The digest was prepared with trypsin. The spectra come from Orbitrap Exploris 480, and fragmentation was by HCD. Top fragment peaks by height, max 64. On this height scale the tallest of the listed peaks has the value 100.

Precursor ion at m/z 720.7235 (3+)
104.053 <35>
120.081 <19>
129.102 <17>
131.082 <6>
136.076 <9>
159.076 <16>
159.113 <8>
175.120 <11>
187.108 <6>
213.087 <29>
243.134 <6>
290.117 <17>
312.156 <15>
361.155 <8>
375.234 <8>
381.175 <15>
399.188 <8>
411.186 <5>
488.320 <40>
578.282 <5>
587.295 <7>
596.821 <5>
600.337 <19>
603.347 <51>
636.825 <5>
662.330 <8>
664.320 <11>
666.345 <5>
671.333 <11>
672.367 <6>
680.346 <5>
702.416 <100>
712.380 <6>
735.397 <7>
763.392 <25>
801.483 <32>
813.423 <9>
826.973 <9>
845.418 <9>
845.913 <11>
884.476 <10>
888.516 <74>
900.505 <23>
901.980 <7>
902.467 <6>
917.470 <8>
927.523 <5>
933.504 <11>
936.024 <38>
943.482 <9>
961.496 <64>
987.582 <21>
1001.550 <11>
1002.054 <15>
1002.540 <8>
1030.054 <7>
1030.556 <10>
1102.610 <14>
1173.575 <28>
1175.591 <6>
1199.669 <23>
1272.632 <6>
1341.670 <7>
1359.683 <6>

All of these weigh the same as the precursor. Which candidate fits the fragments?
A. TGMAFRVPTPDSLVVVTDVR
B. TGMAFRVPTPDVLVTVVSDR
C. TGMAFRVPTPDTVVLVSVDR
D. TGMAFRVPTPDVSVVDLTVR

The answer is TGMAFRVPTPDVSVVDLTVR, option D.

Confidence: near certain, 99%
Labelled peaks:
mz,ion
175.120,y1 +R
375.234,y3 +TV
488.320,y4 +L
603.347,y5 +D
702.416,y6 +V
801.483,y7 +V
888.516,y8 +S
987.582,y9 +V
1102.610,y10 +D
1199.669,y11 +P
600.337,y11(2+)
826.973,y15(2+)
900.505,y16(2+) +F
936.024,y17(2+) +A
1001.550,y18(2+) +M
1030.054,y19(2+) +G
159.076,b2 +TG
290.117,b3 +M
361.155,b4 +A
664.320,b6 +FR
763.392,b7 +V
961.496,b9 +PT
1173.575,b11 +PD
587.295,b11(2+)
1272.632,b12 +V
636.825,b12(2+)
1359.683,b13 +S
680.346,b13(2+)
943.482,b9-H2O
578.282,b11-H2O(2+)
1341.670,b13-H2O
671.333,b13-H2O(2+)
131.082,a2
735.397,a7
933.504,a9
159.113,internal-VS-CO
187.108,internal-VS
213.087,internal-PD
312.156,internal-PDV
399.188,internal-PDVS
411.186,internal-PTPD
104.053,Imm-M
120.081,Imm-F
1002.054,y18(2+)+i
1030.556,y19(2+)+i